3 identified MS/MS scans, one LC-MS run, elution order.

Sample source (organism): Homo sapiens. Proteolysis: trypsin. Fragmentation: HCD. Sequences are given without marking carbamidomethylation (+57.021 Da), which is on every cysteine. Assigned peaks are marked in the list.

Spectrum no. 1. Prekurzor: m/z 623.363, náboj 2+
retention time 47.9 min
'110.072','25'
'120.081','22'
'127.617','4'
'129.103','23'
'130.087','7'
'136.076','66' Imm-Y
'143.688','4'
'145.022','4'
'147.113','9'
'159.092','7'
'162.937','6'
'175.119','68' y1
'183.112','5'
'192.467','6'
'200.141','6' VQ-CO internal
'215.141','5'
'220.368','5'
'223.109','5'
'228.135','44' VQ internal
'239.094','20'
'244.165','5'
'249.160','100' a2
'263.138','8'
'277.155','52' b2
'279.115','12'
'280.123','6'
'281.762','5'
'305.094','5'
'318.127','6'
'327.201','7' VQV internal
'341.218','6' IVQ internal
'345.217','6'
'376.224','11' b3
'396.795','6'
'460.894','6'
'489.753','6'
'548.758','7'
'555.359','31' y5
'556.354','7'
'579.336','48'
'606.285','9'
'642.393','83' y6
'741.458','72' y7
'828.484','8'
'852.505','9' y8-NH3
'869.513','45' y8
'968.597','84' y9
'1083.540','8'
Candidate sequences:
1. YIVQVSPLGIR at M+1 | 90%
Mods: none

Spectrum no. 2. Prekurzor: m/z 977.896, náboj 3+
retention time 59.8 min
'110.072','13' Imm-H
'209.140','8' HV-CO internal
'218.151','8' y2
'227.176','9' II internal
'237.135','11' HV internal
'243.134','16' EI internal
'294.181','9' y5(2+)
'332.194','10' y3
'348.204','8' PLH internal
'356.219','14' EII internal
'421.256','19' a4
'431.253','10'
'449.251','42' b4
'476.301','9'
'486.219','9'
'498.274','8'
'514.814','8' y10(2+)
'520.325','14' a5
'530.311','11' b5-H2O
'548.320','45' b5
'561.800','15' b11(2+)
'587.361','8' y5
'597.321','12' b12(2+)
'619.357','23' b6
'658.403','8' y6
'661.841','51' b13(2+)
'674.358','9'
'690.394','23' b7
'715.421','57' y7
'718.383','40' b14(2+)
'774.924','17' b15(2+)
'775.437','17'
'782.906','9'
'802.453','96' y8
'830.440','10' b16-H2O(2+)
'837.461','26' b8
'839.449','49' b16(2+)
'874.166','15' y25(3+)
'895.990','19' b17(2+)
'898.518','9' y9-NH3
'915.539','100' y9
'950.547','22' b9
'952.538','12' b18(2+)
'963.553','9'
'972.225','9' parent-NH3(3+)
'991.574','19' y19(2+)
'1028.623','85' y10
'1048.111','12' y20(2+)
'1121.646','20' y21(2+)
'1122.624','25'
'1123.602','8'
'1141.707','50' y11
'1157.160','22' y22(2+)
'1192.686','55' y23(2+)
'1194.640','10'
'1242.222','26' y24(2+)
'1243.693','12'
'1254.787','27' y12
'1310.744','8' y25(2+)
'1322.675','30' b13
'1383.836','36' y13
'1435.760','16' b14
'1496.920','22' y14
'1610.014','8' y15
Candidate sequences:
1. TPLHVAAFLGDAEIIELLILSGARVNAK | 99%
Mods: none

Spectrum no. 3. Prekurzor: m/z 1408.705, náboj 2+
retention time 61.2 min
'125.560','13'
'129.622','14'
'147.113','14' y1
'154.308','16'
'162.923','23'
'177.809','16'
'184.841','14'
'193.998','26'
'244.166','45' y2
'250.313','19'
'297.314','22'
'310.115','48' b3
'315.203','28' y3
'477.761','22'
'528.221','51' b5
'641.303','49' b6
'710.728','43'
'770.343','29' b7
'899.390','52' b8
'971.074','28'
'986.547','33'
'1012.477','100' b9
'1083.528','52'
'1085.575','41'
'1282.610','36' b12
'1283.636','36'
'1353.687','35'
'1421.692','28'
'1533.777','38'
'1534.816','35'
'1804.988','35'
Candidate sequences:
1. DGHFALEELAQAGYEVVGLDWTVAPK at M+1 | 90%
Mods: none